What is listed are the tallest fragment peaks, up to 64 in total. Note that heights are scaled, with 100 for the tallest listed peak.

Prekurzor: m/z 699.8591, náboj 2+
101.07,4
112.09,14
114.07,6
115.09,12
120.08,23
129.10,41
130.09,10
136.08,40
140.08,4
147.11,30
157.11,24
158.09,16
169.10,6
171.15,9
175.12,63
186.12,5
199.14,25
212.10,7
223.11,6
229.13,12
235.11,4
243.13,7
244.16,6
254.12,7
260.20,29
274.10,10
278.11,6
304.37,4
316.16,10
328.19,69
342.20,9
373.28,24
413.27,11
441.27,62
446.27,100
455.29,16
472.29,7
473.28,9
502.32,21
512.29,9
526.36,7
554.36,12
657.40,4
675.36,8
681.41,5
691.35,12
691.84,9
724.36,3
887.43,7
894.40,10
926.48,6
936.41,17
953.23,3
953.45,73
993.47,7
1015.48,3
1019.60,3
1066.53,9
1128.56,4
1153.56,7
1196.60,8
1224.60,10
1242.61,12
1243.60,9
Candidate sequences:
- RNLQYYDLSAR: near certain
Formula: C61H95N19O19; Error: -1.1 ppm; Bond coverage: 9 of 10; From protein: GTP-binding nuclear protein (PCOR1329_LOCUS83399, A0ABN9YB24); Location: 137-147; Neutral mass: 1397.704 Da; Residues whose order the peaks leave open: Y6-D7
Peak labels:
- 175.12: y1
- 446.27: y4
- 724.36: y6
- 887.43: y7
- 1015.48: y8
- 1128.56: y9
- 1242.61: y10
- 512.29: b4
- 675.36: b5
- 953.45: b7
- 1066.53: b8
- 1153.56: b9
- 1224.60: b10
- 157.11: y1-18
- 158.09: y1-17
- 229.13: y2-17
- 316.16: y3-17
- 254.12: b2-17
- 936.41: b7-17
- 1196.60: a10
- 101.07: imm. Q
- 112.09: imm. R-17
- 136.08: imm. Y

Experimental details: This one is from Prorocentrum donghaiense. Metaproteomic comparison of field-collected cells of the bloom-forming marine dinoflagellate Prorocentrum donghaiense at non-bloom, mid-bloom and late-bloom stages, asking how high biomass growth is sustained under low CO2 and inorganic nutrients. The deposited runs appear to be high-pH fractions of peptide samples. Sample conditions: material: cells (field phytoplankton); setting: coastal sea, dinoflagellate bloom area; extract: tryptic peptides, high-pH reversed-phase fraction. The proteins had been digested by trypsin. The mass spectrometer used was Q Exactive HF, with HCD as the fragmentation method.